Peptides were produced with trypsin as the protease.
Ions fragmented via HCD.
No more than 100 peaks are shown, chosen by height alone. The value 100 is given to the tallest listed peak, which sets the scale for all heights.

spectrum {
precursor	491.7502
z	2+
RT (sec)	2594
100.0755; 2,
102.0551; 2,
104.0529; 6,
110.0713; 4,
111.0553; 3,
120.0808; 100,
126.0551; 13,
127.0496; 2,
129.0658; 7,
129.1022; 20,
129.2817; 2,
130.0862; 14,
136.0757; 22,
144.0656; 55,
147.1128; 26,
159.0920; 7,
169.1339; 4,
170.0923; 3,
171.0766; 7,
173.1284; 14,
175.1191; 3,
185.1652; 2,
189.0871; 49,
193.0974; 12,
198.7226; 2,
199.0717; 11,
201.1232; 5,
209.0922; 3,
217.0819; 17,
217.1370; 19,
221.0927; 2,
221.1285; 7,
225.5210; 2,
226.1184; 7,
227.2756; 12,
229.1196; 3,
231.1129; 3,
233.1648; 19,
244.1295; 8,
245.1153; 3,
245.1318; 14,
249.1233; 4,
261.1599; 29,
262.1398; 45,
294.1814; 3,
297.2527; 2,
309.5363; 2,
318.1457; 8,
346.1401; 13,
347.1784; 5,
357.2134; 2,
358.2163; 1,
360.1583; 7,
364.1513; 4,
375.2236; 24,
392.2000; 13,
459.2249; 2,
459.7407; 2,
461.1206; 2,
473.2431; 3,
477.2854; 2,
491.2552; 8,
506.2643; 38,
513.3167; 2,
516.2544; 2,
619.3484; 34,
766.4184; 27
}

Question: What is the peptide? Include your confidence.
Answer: DTFLMIDK
Probability correct: 0.99

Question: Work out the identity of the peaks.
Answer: 104.05 Imm-M, 120.08 Imm-F, 129.10 y1-18, 130.09 y1-17, 147.11 y1, 189.09 a2, 199.07 b2-18, 201.12 int(ID-28), 217.08 b2, 217.14 int(LM-28), 221.13 int(TF-28), 229.12 int(ID), 231.11 int(TF-18), 233.16 int(FL-28), 244.13 y2-18, 245.12 y2-17, 245.13 int(LM), 249.12 int(TF), 261.16 int(FL), 262.14 y2, 346.14 b3-18, 357.21 y3-18, 358.22 int(LMI), 360.16 int(MID), 364.15 b3, 375.22 y3, 392.20 int(FLM), 459.22 b4-18, 473.24 int(LMID), 506.26 y4, 619.35 y5, 766.42 y6